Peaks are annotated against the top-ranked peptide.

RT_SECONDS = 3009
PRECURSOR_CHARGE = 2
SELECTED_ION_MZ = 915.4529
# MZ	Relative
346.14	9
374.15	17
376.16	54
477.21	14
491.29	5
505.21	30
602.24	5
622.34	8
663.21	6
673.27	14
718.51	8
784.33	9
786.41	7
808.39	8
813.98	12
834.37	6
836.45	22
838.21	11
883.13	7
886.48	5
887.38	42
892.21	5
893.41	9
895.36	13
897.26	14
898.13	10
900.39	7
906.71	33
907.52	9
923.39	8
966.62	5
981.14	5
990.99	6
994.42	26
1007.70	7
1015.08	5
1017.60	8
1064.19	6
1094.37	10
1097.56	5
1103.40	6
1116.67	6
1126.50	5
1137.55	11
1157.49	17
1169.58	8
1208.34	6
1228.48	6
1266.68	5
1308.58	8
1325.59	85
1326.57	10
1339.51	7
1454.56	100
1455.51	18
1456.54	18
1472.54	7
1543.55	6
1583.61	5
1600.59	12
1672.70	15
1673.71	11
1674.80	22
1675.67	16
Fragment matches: 376.16 -> y1, 491.29 -> y2, 622.34 -> y3, 994.42 -> y7, 1157.49 -> y8, 1228.48 -> y9, 1325.59 -> y10, 663.21 -> y10 2+, 1543.55 -> y12, 374.15 -> b2, 505.21 -> b3, 602.24 -> b4, 673.27 -> b5, 836.45 -> b6, 923.39 -> b7, 1094.37 -> b9, 1339.51 -> b11, 1454.56 -> b12, 1308.58 -> y10-NH3, 346.14 -> a2, 477.21 -> a3, 808.39 -> a6, 895.36 -> a7, 906.71 -> p-H2O 2+, 1326.57 -> y10 iso1, 1455.51 -> b12 iso1
Sequence: (tmt)-GSMPAYSGNNMDK(tmt) (very high, 99%)
Molecular formula: C71[13C]8H126N18[15N]2O25S2
Calculated monoisotopic mass: 1828.8853 Da
Bonds covered: 11 of 12
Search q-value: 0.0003
Species: Homo sapiens
Precursor neutral mass: 1828.891 Da

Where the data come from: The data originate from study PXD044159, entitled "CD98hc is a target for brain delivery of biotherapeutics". The sample comes from Homo sapiens. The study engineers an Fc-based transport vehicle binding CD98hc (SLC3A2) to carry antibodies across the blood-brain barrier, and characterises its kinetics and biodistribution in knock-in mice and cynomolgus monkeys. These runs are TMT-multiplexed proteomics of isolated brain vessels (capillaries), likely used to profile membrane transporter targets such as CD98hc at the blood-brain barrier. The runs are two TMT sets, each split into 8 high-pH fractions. The proteins were cleaved with trypsin. Which instrument and fragmentation? Orbitrap Fusion and CID. Low-resolution MS/MS; allow 0.5 m/z on fragment masses.